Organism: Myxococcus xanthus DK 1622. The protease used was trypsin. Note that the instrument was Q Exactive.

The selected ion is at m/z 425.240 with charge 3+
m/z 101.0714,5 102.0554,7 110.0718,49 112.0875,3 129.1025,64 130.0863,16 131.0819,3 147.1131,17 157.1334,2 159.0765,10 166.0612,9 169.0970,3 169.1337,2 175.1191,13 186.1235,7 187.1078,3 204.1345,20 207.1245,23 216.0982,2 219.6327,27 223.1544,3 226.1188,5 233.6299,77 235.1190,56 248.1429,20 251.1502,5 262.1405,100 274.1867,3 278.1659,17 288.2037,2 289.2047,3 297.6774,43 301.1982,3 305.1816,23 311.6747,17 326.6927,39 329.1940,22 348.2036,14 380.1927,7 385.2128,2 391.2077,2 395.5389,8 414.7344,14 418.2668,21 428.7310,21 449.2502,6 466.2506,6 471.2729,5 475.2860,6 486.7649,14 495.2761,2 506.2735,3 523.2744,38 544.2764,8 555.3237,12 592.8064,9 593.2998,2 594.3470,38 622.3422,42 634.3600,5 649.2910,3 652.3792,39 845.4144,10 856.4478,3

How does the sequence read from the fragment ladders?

Since the precursor at m/z 425.240 has charge 3+, its neutral mass is 1272.698 Da.

y-ion ladder, read starting at the C-terminus, from H2O plus a proton (19.018):
y1 147.1131: +128.0953 = K
y2 204.1345: +57.0214 = G
y3 305.1816: +101.0471 = T
y4 418.2668: +113.0852 = L/I
y5 555.3237: +137.0569 = H
y6 652.3792: +97.0555 = P
Delta (MH+ - last y): 621.33 = a stretch that the mass alone does not identify

Series: b; read from: N-terminus; start: a proton (1.007):
b 329.1940: +328.1867 = a stretch that the mass alone does not identify
b 466.2506: +137.0566 = H
b 523.2744: +57.0238 = G
b 622.3422: +99.0678 = V
b 856.4478: +234.1056 = a gap that may be A + Y, or F + S, or H + P (this step gives no order)

These singly charged ions give only part of the sequence: <328.1867>HGVPHLTGK. I and L are not distinguished.

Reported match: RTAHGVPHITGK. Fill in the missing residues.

328.1867 = RTA (calculated 328.186)
The peptide's calculated mass is 1272.705 Da.

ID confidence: confident
Peak assignments: 147.1131 is y1 | 204.1345 is y2 | 305.1816 is y3 | 418.2668 is y4 | 555.3237 is y5 | 278.1659 is y5(2+) | 652.3792 is y6 | 326.6927 is y6(2+) | 329.1940 is b3 | 466.2506 is b4 | 233.6299 is b4(2+) | 523.2744 is b5 | 262.1405 is b5(2+) | 622.3422 is b6 | 311.6747 is b6(2+) | 856.4478 is b8 | 428.7310 is b8(2+) | 129.1025 is y1-18 | 130.0863 is y1-17 | 186.1235 is y2-18 | 187.1078 is y2-17 | 301.1982 is a3 | 495.2761 is a5 | 594.3470 is a6 | 131.0819 is int(TG-28) | 159.0765 is int(TG) | 207.1245 is int(PH-28) | 223.1544 is int(HI-28) | 235.1190 is int(PH) | 251.1502 is int(HI) | 348.2036 is int(PHI) | 391.2077 is int(HGVP) | 449.2502 is int(PHIT) | 506.2735 is int(PHITG) | 110.0718 is H immonium | 112.0875 is R-17 immonium